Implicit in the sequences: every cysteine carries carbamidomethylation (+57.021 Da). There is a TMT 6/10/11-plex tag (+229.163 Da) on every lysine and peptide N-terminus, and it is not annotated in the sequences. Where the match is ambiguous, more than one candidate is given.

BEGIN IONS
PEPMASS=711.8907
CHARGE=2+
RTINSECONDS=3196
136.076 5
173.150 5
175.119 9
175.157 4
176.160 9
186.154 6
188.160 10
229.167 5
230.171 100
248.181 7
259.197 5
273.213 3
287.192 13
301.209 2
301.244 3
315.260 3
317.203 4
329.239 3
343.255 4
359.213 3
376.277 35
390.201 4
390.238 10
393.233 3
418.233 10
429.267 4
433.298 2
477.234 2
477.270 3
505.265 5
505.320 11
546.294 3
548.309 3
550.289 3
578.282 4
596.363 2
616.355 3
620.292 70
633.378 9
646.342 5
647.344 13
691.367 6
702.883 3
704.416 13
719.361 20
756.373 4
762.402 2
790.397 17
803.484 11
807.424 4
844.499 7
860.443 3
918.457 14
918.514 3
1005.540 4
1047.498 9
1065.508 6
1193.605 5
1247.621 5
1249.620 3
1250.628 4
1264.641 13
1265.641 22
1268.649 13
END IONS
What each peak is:
230.17 → tag ion
620.29 → b4
376.28 → y1
719.36 → b5
790.40 → b6
918.46 → b7
704.42 → y4
287.19 → b1
803.48 → y5
505.32 → y2
390.24 → a2
418.23 → b2
1047.50 → b8
633.38 → y3
691.37 → a5
505.27 → b3
259.20 → a1
1005.54 → y7
477.27 → a3
616.36 → y3-17
918.51 → y6
702.88 → prec-18(2+)
762.40 → a6
ID: GMSDVAQEK
Match confidence: 99%
Molecular formula: C54[13C]8H105N13[15N]2O20S; Monoisotopic mass: 1421.7590 Da; Share of listed intensity explained: 63%; Cleavages seen: 8 of 8; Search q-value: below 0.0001; From protein: Protein flightless-1 homolog (Flii, Q9JJ28); Protein positions: 448-456; Taxon: Mus musculus; Measured neutral mass: 1421.767 Da

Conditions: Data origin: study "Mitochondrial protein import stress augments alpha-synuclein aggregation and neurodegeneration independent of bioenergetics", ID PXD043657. Origin (species): Mus musculus. The sample: material: spinal cord, Triton X-100 insoluble fraction; extract: 0.5% Triton X-100 insoluble fraction. Cleaved with trypsin. Measurements were performed with Orbitrap Fusion Lumos as the instrument.